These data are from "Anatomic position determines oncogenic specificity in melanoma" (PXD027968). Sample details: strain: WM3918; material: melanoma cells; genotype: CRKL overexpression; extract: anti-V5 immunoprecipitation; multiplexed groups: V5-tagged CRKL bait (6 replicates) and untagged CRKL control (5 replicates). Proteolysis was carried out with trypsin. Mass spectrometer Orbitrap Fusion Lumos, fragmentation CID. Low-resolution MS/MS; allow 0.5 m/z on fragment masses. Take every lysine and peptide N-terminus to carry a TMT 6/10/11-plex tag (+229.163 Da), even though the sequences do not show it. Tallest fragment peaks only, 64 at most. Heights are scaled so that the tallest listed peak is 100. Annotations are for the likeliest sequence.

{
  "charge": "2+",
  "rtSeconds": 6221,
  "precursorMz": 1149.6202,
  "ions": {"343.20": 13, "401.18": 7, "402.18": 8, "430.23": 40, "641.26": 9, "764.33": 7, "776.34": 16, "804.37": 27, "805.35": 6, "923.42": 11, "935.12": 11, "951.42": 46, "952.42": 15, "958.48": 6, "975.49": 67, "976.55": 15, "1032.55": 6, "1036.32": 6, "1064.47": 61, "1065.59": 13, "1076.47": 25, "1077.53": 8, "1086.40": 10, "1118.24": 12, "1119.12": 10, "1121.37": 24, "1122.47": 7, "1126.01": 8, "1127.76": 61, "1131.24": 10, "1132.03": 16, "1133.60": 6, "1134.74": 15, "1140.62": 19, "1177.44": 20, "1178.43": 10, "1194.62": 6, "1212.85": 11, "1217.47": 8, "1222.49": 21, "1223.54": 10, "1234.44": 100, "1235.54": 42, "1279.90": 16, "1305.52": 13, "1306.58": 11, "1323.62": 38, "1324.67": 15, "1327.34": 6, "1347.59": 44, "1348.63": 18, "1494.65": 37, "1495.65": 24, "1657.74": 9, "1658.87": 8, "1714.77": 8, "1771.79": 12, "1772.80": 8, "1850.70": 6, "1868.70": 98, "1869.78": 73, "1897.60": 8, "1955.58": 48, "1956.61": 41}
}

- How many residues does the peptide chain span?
  19 residues long.

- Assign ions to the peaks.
  y3 +LIR = 401.18, y6 +SFE = 764.33, y8 +PN = 975.49, y9 +T = 1076.47, y10 +T = 1177.44, y11 +G = 1234.44, y12 +I = 1347.59, y13 +F = 1494.65, y14 +Y = 1657.74, y15 +G = 1714.77, y16 +G = 1771.79, y17 +P = 1868.70, y17 2+ = 935.12, b1 +L = 343.20, b2 +S = 430.23, b5 +PGG = 641.26, b6 +Y = 804.37, b7 +F = 951.42, b8 +I = 1064.47, b9 +G = 1121.37, b10 +T = 1222.49, b11 +T = 1323.62, y8-NH3 = 958.48, y11-NH3 = 1217.47, y17-H2O = 1850.70, b11-H2O = 1305.52, a2 = 402.18, a6 = 776.34, a7 = 923.42, a8 = 1036.32, a10 = 1194.62, parent-H2O 2+ = 1140.62, b6 M+1 = 805.35, b7 M+1 = 952.42, y8 M+1 = 976.55, b8 M+1 = 1065.59, y9 M+1 = 1077.53, b9 M+1 = 1122.47, y10 M+1 = 1178.43, b10 M+1 = 1223.54, y11 M+1 = 1235.54, b11-H2O M+1 = 1306.58, b11 M+1 = 1324.67, y12 M+1 = 1348.63, y13 M+1 = 1495.65, y14 M+1 = 1658.87, y16 M+1 = 1772.80, y17 M+1 = 1869.78

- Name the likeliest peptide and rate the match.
  LSPGGYFIGTTPNSFELIR, 0.99